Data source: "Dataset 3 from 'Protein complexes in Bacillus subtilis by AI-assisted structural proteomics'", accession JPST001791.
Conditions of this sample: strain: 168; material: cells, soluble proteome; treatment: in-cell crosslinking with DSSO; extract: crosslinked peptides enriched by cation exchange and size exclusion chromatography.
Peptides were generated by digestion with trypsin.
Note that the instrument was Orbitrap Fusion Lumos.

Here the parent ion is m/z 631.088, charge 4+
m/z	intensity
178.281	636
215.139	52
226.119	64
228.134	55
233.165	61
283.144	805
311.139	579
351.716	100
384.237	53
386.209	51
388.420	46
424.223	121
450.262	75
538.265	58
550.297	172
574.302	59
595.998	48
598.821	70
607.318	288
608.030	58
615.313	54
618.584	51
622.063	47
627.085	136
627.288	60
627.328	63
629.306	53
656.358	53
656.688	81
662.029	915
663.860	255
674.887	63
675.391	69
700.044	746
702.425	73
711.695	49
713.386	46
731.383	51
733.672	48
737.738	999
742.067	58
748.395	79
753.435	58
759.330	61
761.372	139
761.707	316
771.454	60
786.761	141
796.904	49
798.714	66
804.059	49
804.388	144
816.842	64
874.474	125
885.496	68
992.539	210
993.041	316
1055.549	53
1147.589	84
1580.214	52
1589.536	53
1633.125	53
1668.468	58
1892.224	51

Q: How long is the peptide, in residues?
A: Residue count: 24.

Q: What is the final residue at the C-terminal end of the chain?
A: That is lysine (K).

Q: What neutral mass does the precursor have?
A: Applying (m/z − 1.00728) × 4 yields 2520.323 Da.

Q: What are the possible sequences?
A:
  YFINPTGRFVIGGPQGDAGLTGRK (confidence 99%)

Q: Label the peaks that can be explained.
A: 737.738 is y22 3+, 662.029 is y20 3+, 283.144 is a2, 700.044 is y21 3+, 311.139 is b2, 993.041 is y20 2+ isotope, 607.318 is y13 2+, 663.860 is y14 2+, 992.539 is y20 2+, 550.297 is y11 2+, 786.761 is y23 3+, 874.474 is y9, 424.223 is b3, 351.716 is y7 2+, 702.425 is y7, 226.119 is int PQ, 538.265 is b4, 228.134 is int IN, 215.139 is int LT, 386.209 is y12 3+, 595.998 is y18 3+

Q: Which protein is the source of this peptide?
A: S-adenosylmethionine synthase (metK, P54419), residues 237 to 260.